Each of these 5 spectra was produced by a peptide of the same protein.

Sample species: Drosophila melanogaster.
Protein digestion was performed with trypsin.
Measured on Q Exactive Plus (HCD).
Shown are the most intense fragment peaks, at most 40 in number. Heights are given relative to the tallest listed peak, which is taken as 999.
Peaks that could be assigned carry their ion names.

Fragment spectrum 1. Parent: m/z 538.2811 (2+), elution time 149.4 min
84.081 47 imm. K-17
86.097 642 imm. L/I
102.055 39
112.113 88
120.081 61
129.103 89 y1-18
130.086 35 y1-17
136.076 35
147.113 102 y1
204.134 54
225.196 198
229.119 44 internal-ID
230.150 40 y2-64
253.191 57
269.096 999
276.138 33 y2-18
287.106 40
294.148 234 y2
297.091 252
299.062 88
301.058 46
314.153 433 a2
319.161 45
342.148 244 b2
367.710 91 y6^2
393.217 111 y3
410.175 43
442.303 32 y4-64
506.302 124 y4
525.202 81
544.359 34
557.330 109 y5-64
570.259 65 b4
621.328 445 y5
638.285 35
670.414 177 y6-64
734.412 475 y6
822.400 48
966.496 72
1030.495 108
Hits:
* C[Nethylmaleimide]IIDLVM[Oxidation]K (99%)

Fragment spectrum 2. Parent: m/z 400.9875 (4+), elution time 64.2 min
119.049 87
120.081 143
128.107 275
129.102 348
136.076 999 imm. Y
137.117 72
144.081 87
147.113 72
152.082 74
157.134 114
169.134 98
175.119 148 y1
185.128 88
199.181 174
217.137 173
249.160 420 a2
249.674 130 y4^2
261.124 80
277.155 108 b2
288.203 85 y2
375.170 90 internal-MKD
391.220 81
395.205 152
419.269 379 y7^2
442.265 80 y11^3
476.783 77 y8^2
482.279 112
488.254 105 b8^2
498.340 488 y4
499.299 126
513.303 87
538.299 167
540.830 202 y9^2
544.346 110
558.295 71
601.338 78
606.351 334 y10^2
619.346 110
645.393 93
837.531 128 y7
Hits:
* YLIMKDPNKPIIR (99%)

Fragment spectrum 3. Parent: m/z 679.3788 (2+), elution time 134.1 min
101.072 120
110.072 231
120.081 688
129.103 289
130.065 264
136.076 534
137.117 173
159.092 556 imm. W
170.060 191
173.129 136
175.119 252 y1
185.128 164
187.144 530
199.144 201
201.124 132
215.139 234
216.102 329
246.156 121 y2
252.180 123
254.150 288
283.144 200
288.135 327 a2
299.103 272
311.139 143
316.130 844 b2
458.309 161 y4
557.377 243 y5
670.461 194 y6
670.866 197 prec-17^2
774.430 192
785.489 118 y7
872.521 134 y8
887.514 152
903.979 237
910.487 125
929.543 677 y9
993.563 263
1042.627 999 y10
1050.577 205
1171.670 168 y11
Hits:
* WELGSDIVLVAR (99%)

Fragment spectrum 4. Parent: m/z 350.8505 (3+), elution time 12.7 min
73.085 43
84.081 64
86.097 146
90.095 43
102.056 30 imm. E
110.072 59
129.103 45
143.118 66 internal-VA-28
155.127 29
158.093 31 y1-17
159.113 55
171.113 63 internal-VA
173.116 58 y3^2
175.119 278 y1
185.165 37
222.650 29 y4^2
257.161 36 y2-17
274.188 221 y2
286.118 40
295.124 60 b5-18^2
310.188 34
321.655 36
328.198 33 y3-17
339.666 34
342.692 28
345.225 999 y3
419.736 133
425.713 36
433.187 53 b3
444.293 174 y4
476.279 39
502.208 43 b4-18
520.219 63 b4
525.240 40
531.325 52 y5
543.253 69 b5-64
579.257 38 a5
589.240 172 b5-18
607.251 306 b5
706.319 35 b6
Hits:
* M[Oxidation]RESSVAVR (99%)

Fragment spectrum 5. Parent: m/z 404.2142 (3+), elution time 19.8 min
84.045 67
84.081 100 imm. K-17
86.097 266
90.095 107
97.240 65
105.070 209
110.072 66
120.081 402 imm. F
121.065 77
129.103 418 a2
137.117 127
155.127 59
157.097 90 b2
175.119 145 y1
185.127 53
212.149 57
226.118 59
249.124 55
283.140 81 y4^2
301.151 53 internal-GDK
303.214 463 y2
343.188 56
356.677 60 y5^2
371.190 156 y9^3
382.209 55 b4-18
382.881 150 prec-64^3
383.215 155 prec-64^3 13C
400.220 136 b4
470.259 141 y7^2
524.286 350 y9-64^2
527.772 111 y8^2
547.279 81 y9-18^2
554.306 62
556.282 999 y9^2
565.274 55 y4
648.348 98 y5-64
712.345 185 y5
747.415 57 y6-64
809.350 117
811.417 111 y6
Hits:
* VGDKVFM[Oxidation]DKR (99%)

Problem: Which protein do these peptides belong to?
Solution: Eukaryotic translation initiation factor 3 subunit D-1 (eIF3d1, Q9VCK0).

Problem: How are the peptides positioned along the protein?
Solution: MRESSVAVR (163-171), VGDKVFMDKR (278-287), WELGSDIVLVAR (370-381), CIIDLVMK (500-507), YLIMKDPNKPIIR (513-525).

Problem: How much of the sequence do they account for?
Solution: Of the 560 residues in the protein, the peptides cover 52, or 9%.